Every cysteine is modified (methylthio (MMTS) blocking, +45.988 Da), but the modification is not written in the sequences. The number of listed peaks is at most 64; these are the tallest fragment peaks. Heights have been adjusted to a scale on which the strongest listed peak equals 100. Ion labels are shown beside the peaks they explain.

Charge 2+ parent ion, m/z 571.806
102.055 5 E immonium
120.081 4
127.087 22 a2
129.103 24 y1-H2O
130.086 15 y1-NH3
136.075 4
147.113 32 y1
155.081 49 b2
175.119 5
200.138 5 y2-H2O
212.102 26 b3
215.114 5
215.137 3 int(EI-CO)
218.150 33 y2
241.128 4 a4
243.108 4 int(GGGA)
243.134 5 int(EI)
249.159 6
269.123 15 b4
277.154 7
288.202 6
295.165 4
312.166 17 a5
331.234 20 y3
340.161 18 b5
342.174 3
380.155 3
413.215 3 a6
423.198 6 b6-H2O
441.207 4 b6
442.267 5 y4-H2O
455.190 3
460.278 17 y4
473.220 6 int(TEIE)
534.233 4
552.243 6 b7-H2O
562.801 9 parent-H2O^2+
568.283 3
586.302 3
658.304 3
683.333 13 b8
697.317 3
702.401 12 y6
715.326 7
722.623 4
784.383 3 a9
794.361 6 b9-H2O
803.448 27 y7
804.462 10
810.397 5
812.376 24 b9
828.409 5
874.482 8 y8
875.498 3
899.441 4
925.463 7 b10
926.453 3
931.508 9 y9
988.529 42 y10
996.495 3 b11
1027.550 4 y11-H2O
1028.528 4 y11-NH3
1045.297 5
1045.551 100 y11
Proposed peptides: {"PGGGATEIELAK": "very strong, 99%"}
Modifications: none
Calculated monoisotopic mass: 1141.5979 Da
Share of listed intensity explained: 84%
Organism: Homo sapiens
Neutral mass: 1141.597 Da
Cleavage: one end was not made by the enzyme

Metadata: Derived from Homo sapiens. The enzyme used for digestion was trypsin. Spectra from Q Exactive HF-X.